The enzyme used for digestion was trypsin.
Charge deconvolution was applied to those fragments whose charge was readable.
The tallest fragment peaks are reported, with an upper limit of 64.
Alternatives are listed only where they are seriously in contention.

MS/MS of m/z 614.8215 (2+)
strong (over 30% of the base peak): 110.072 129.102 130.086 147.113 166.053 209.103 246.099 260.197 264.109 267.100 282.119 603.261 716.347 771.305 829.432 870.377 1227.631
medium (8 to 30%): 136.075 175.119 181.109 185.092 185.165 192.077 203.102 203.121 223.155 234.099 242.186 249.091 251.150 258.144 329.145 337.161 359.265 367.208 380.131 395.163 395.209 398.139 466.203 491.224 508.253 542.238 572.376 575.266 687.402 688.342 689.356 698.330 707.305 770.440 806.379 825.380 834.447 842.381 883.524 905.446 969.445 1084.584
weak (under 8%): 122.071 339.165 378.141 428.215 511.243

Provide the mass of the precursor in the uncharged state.
Subtract 1.00728 from the m/z and multiply the result by 2: 1227.628 Da.

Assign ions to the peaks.
147.113,y1
260.197,y2
359.265,y3
572.376,y5
687.402,y6
1084.584,y9
282.119,b3
542.238,b5
771.305,b7
870.377,b8
969.445,b9
129.102,y1-H2O
130.086,y1-NH3
242.186,y2-H2O
770.440,y7-CH4SO
883.524,y8-CH4SO
264.109,b3-H2O
806.379,b8-CH4SO
905.446,b9-CH4SO
842.381,a8
329.145,N(deam)NV internal
428.215,N(deam)NVV internal
110.072,H immonium

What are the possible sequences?
GSHIM(ox)N(deam)NVVIK
Match confidence: 90%
Lower-ranked matches: GSHIM(ox)NN(deam)VVIK, probability 10%

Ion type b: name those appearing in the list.
b3, b5, b7, b8 and b9.

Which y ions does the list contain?
y1, y2, y3, y5, y6 and y9.